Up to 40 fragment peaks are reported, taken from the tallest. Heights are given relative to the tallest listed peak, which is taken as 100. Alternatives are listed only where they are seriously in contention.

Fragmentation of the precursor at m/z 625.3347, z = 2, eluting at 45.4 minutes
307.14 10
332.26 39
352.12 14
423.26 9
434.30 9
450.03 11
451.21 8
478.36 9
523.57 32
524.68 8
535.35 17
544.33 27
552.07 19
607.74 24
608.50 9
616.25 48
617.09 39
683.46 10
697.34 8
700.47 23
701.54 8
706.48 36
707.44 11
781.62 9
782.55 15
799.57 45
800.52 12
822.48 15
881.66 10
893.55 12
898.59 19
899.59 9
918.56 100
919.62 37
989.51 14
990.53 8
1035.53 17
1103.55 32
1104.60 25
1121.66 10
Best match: FGFVVRPDANK - 99%
Theoretical neutral mass: 1248.6615 Da | Explained intensity: 75% | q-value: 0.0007 | Source protein: Large ribosomal subunit protein uL23 (rplW, A0A0P0EPQ5) | Residues the ladder does not order: P7-D8
Peak labels: y3 332.26, b3 352.12, a4 423.26, b4-NH3 434.30, y8^2+ 450.03, y9^2+ 523.57, y5 544.33, y10^2+ 552.07, parent-H2O^2+ 616.25, y6-NH3 683.46, y6 700.47, y6 iso1 701.54, b6 706.48, b6 iso1 707.44, y7-NH3 782.55, y7 799.57, y7 iso1 800.52, y8 898.59, y8 iso1 899.59, b8 918.56, b8 iso1 919.62, b9 989.51, b9 iso1 990.53, b10 1103.55, b10 iso1 1104.60

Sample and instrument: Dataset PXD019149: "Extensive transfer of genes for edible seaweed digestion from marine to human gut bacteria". The material is from Bacteroides thetaiotaomicron. Bacteroides thetaiotaomicron strain 3731 was grown on seaweed-derived carrageenan or galactose as the sole carbon source, in triplicate. Soluble, secreted and membrane proteomes were enriched and analysed by LC-MS/MS to find proteins used in seaweed polysaccharide degradation. Experimental condition: strain: 3731. Digested with trypsin. These are CID spectra acquired on LTQ Orbitrap Classic. Fragment masses are of low resolution, good to about 0.5 m/z.